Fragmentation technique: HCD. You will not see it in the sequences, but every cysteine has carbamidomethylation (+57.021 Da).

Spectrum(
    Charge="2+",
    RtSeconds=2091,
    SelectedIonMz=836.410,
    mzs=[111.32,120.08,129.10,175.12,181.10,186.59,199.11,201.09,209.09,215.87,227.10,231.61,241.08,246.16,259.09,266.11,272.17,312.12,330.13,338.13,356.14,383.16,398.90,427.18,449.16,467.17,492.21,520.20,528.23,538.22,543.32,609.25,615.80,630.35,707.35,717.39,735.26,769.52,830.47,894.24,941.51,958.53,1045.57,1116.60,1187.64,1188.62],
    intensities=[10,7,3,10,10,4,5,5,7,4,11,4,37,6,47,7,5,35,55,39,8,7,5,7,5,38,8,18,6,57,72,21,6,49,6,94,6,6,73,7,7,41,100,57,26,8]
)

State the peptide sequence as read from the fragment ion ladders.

The precursor is at m/z 836.410, its charge is 2+, and its neutral mass is 1670.805 Da.

y series, read from the C-terminus, starting from water plus a proton (19.018):
y1 175.12: +156.10 = R
y2 246.16: +71.04 = A
y 543.32: +297.16 = a gap, left open
y 630.35: +87.03 = S
y 717.39: +87.04 = S
y 830.47: +113.08 = L/I
y 958.53: +128.06 = Q
y 1045.57: +87.04 = S
y 1116.60: +71.03 = A
y 1187.64: +71.04 = A
Spacing between the final y ion and MH+: 484.17 = a gap, left open

Beginning at a proton (1.007), read the b ions from the N-terminus:
b2 227.10: +226.09 = tentatively E + P, order unknown
b3 356.14: +129.04 = E

Across the two ladders, b 356.14 to the complement of y 1187.64: 129.04 = E

Combined: [226.09 Da]EEAASQLSS[297.16 Da]AR. These steps give only the mass of each gap. I and L are not distinguished.

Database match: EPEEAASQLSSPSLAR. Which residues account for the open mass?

226.09 Da is EP, whose residues add up to 226.095.
297.16 Da is PSL, whose residues add up to 297.169.
The whole peptide comes to 1670.811 Da, against 1670.805 measured.

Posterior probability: 0.99
Peak identities:
- 175.12: y1
- 199.11: a2
- 201.09: int(EA)
- 209.09: b2-18
- 227.10: b2
- 241.08: int(EE-18)
- 246.16: y2
- 259.09: int(EE)
- 312.12: int(EEA-18)
- 330.13: int(EEA)
- 338.13: b3-18
- 356.14: b3
- 427.18: int(PEEA)
- 467.17: b4-18
- 538.22: b5-18
- 543.32: y5
- 609.25: b6-18
- 630.35: y6
- 717.39: y7
- 830.47: y8
- 941.51: y9-17
- 958.53: y9
- 1045.57: y10
- 1116.60: y11
- 1187.64: y12